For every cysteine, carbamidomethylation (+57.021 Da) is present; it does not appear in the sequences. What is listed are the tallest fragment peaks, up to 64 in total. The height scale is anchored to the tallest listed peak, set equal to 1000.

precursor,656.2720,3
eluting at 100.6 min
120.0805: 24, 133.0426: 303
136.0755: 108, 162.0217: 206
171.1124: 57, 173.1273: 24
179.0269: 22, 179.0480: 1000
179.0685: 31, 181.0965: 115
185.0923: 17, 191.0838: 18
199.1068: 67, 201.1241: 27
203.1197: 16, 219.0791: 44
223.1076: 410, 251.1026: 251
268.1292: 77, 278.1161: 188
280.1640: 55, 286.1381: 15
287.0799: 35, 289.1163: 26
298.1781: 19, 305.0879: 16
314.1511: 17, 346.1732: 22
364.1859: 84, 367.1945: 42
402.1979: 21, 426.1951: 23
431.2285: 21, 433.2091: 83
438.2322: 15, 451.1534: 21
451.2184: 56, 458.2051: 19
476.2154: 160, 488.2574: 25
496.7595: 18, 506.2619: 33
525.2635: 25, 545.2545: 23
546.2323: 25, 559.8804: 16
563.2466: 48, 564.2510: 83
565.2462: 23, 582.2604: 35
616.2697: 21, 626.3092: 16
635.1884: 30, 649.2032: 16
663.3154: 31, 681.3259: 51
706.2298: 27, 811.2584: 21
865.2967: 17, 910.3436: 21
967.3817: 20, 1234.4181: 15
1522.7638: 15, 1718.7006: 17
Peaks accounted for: y1 +C 179.0480, y2 +V 278.1161, y4 +PT 476.2154, y5 +S 563.2466, b2 +SY 251.1026, b3 +L 364.1859, b4 +S 451.2184, b5 +M 582.2604, b6 +V 681.3259, y4-H2O 458.2051, y6-H2O 616.2697, b3-H2O 346.1732, b4-H2O 433.2091, b5-H2O 564.2510, b6-H2O 663.3154, a2 223.1076, internal PT-CO 171.1124, internal LS-CO 173.1273, internal PT-H2O 181.0965, internal SP 185.0923, internal SM-CO 191.0838, internal PT 199.1068, internal LS 201.1241, internal SM 219.0791, internal SPT-H2O 268.1292, internal PTV-H2O 280.1640, internal SPT 286.1381, internal GSC-H2O 287.0799, internal PTV 298.1781, internal GSC 305.0879, internal LSMV 431.2285, Imm-C(cam) 133.0426, Imm-Y 136.0755
Interpretation: SYLSMVGSCCTSASPTVC, near certain
Matched intensity: 80%; Backbone bonds with an ion: 9 of 17; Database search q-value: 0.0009; Protein: Vitamin D-binding protein (GC, P02774); Position in protein: 181-198; Taxon: Homo sapiens; Residues whose order the peaks leave open: S1-Y2, G7-A13, P15-T16

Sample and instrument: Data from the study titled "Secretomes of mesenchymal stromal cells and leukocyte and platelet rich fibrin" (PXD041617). The origin of the sample is Homo sapiens. Experimental condition: material: L-PRF conditioned medium; extract: conditioned medium, 3 kDa ultrafiltration. Cleavage enzyme: trypsin. Instrument = LTQ Orbitrap Elite; fragmentation = HCD.